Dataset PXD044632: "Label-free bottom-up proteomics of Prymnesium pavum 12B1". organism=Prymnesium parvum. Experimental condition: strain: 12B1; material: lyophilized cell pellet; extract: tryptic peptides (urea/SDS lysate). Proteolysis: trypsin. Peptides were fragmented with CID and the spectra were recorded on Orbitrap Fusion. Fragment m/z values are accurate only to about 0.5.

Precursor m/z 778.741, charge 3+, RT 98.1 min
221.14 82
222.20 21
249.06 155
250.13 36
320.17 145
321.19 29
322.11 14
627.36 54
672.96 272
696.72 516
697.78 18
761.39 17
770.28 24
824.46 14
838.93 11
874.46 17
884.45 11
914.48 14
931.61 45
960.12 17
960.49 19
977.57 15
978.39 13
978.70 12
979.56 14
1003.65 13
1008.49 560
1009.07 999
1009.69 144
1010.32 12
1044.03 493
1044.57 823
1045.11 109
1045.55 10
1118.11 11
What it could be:
1. TFAPGDVLIEEGKPSDAALYIK, probability 60%
Matched peaks: 221.14 -> a2 | 249.06 -> b2 | 320.17 -> b3 | 914.48 -> b9 | 977.57 -> y9 | 1008.49 -> y19²⁺ | 1044.03 -> y20²⁺